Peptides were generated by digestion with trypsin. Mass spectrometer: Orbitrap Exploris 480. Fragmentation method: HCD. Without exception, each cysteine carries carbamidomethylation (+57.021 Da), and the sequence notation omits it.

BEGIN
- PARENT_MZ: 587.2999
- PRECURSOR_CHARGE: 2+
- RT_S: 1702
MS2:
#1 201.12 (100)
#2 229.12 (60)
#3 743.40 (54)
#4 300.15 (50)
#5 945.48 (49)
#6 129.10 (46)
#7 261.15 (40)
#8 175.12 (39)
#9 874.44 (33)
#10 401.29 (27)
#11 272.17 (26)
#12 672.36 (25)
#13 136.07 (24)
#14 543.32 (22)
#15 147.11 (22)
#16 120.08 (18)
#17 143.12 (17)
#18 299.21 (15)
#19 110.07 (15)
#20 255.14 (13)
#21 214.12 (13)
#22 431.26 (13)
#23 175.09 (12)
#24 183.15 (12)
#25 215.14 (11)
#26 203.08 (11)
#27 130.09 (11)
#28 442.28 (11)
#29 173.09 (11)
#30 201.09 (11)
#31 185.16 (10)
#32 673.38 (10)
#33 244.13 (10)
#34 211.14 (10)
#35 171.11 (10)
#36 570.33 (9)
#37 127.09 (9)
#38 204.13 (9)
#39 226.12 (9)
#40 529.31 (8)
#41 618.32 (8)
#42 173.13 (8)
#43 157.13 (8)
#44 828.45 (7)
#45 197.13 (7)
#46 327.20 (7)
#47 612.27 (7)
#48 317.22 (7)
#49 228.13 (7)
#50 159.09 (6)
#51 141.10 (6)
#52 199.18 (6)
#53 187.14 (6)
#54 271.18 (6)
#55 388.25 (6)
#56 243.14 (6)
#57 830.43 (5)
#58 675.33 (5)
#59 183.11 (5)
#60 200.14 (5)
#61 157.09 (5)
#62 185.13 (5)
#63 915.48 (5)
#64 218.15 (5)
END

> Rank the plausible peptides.
DIAMAETGIPR
Certainty: secure
Other possibilities: none found

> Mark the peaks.
201.12 = a2, 229.12 = b2, 743.40 = y7, 300.15 = b3, 945.48 = y9, 175.12 = y1, 874.44 = y8, 272.17 = y2, 672.36 = y6, 543.32 = y5, 143.12 = internal GI-CO, 255.14 = y2-NH3, 175.09 = internal AM-CO, 183.15 = internal IP-CO, 203.08 = internal AM, 442.28 = y4, 173.09 = internal AE-CO, 201.09 = internal AE, 211.14 = internal IP, 171.11 = internal GI, 157.13 = internal IA-CO, 185.13 = internal IA

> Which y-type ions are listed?
y1, y2, y4, y5, y6, y7, y8 and y9.

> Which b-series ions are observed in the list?
b2 and b3.